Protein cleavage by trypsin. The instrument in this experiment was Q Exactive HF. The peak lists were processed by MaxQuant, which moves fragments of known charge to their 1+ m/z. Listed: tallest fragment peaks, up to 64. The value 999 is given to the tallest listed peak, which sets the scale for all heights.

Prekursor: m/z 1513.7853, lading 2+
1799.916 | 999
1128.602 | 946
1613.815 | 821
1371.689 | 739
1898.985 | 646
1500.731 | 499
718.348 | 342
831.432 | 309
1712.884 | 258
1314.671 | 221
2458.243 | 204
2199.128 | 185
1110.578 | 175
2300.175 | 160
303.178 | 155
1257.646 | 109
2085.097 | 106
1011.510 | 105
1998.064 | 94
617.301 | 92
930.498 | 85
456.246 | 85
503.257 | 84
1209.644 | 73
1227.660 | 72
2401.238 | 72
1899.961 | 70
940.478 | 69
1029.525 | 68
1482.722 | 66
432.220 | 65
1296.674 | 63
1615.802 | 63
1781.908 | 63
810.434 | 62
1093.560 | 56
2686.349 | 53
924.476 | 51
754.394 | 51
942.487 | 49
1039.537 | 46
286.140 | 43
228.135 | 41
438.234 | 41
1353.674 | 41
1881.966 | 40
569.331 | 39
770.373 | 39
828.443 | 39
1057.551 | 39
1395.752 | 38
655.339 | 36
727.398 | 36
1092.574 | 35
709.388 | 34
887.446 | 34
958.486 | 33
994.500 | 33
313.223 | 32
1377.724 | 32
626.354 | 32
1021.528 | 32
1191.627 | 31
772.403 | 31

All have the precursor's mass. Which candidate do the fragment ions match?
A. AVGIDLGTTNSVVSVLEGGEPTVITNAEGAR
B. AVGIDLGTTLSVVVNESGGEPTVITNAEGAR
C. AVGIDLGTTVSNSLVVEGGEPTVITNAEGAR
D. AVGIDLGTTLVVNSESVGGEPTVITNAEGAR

It's A: AVGIDLGTTNSVVSVLEGGEPTVITNAEGAR. Looking at matched b and y ions, we get 29 for A, 25 for B, 25 for C and 25 for D.

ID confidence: 99%
Peak identities: 303.18 -> y3; 432.22 -> y4; 503.26 -> y5; 617.30 -> y6; 718.35 -> y7; 831.43 -> y8; 930.50 -> y9; 1257.65 -> y12; 1371.69 -> y14; 1500.73 -> y15; 1613.82 -> y16; 1799.92 -> y18; 1998.06 -> y20; 2085.10 -> y21; 2199.13 -> y22; 2300.18 -> y23; 2401.24 -> y24; 2458.24 -> y25; 2686.35 -> y27; 228.14 -> b3; 456.25 -> b5; 569.33 -> b6; 626.35 -> b7; 727.40 -> b8; 828.44 -> b9; 942.49 -> b10; 1029.53 -> b11; 1227.66 -> b13; 1898.99 -> b20; 1353.67 -> y14-H2O; 1482.72 -> y15-H2O; 1781.91 -> y18-H2O; 438.23 -> b5-H2O; 709.39 -> b8-H2O; 810.43 -> b9-H2O; 924.48 -> b10-H2O; 1011.51 -> b11-H2O; 1110.58 -> b12-H2O; 1209.64 -> b13-H2O; 1296.67 -> b14-H2O; 1395.75 -> b15-H2O; 286.14 -> internal GID